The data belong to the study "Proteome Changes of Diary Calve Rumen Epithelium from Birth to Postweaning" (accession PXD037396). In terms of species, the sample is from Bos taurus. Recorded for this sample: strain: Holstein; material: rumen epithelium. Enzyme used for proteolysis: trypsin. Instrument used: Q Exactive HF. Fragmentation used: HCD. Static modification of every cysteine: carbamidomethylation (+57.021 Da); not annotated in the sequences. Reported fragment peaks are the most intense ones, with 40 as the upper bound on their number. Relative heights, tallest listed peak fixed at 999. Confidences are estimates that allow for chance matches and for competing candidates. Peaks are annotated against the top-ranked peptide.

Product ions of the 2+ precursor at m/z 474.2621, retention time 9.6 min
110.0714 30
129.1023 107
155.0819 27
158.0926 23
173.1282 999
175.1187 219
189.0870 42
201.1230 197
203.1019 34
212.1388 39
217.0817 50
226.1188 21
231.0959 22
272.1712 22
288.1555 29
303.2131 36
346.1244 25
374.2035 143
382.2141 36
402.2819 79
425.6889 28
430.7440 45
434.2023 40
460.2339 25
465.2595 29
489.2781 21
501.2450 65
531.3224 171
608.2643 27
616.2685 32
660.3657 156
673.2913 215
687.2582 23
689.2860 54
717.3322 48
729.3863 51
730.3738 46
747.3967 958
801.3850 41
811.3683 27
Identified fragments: 175.12 -> y_1 | 303.21 -> y_2 | 402.28 -> y_3 | 531.32 -> y_4 | 660.37 -> y_5 | 747.40 -> y_6 | 374.20 -> y_6^2+ | 430.74 -> y_7^2+ | 201.12 -> b_2 | 288.16 -> b_3 | 158.09 -> y_1-17 | 729.39 -> y_6-18 | 730.37 -> y_6-17 | 173.13 -> a_2 | 465.26 -> prec-18^2+ | 189.09 -> internal SE-28 | 217.08 -> internal SE | 346.12 -> internal SEE
Ranking:
* SLSEEVKR (99%)
Modifications: none
Formula: C39H70N12O15
Precursor mass error: +1.4 ppm
Intensity explained: 77%
Organism: Bos taurus
Precursor neutral mass: 946.510 Da
Residues whose order the peaks leave open: none